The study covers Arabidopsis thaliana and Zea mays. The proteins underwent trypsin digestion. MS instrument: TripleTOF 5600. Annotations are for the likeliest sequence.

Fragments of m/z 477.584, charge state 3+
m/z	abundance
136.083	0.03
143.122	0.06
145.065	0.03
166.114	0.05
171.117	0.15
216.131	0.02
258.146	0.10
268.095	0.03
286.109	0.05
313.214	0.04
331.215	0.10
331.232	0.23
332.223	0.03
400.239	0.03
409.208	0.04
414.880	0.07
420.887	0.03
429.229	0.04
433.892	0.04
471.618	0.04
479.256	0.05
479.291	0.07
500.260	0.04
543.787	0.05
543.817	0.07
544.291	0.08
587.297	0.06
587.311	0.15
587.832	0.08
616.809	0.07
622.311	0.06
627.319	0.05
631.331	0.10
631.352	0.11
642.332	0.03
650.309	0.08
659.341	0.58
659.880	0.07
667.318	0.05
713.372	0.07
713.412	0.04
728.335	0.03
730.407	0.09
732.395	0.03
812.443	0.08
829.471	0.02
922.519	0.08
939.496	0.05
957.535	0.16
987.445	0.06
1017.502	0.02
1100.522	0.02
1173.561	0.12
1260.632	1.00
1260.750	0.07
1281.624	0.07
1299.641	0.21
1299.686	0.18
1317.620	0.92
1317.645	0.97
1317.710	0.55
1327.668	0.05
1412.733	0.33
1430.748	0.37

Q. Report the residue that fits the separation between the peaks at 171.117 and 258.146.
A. That is a gap of 87.029, so it matches serine (S) (residue mass 87.032).

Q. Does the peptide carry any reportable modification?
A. No reportable modification.

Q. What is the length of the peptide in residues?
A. The peptide has 13 residues.

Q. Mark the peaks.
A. y2 +RR (331.215), y2++ (166.114), y6 (730.407), y7 +V (829.471), y8 +Q (957.535), y8++ (479.256), y9++ +E (543.787), y10 +S (1173.561), y10++ (587.297), y11 +S (1260.632), y11+++ (420.887), y12 +G (1317.645), y12++ (659.341), b2 +LG (171.117), b3 +S (258.146), b11 (1100.522), y2-H2O (313.214), y3-NH3 (429.229), y4-NH3 (500.260), y6-NH3 (713.372), y7-NH3 (812.443), y8-H2O (939.496), y11-NH3++ (622.311), y12-H2O (1299.641), y12-H2O++ (650.309), a2 (143.122), precursor (1430.748), y2 isotope (332.223)

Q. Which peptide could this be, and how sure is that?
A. LGSSEQVNVADRR
Estimated probability: 99%